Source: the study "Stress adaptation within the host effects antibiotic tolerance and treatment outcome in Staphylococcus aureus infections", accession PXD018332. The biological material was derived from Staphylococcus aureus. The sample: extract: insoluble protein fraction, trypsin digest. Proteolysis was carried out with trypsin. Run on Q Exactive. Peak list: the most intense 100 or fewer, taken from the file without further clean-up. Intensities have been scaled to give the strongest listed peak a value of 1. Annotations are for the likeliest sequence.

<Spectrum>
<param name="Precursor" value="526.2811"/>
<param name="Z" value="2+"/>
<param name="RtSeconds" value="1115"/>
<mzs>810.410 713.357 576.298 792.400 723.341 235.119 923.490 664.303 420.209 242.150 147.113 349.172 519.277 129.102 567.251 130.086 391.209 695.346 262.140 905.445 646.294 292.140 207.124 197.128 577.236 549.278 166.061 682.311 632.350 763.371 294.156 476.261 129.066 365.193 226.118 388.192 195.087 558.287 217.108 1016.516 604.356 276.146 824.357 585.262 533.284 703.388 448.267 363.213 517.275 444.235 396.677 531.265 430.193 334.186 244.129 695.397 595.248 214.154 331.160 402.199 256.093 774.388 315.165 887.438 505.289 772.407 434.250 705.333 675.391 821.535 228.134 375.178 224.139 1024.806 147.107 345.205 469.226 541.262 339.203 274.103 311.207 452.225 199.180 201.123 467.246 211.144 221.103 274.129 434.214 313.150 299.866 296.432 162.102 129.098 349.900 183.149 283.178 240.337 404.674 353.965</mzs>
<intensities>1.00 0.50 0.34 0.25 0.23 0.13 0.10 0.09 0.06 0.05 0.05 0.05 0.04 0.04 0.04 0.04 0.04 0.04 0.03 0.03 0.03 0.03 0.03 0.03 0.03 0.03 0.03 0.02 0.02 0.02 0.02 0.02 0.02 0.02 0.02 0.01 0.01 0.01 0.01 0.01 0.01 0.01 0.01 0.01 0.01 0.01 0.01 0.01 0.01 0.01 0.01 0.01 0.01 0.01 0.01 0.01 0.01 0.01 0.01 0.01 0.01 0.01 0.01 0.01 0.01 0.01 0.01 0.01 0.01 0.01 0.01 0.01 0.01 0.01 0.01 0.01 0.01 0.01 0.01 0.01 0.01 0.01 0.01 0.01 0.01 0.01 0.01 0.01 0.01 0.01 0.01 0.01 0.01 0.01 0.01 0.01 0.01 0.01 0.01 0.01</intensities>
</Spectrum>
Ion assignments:
147.113,y1
262.140,y2
349.172,y3
420.209,y4
519.277,y5
576.298,y6
713.357,y7
810.410,y8
923.490,y9
129.066,b2
242.150,b3
339.203,b4
476.261,b5
533.284,b6
632.350,b7
703.388,b8
905.445,b10
129.102,y1-H2O
130.086,y1-NH3
244.129,y2-H2O
331.160,y3-H2O
402.199,y4-H2O
558.287,y6-H2O
695.346,y7-H2O
792.400,y8-H2O
224.139,b3-H2O
772.407,b9-H2O
887.438,b10-H2O
214.154,a3
311.207,a4
448.267,a5
505.289,a6
604.356,a7
675.391,a8
517.275,precursor-H2O 2+
183.149,internal LP-CO
195.087,internal HG
207.124,internal PH-CO
211.144,internal LP
228.134,internal GVA
235.119,internal PH
256.093,internal ASD-H2O
274.103,internal ASD
292.140,internal PHG
294.156,internal HGV
315.165,internal GVAS
365.193,internal HGVA
391.209,internal PHGV
549.278,internal PHGVAS
Ranking:
#1 GALPHGVASDK, 0.99
Modifications: none
Elemental formula: C45H74N14O15
Backbone bonds with an ion: 9 of 10
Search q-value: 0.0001
Measured neutral mass: 1050.548 Da
Residues whose order the peaks leave open: G1-A2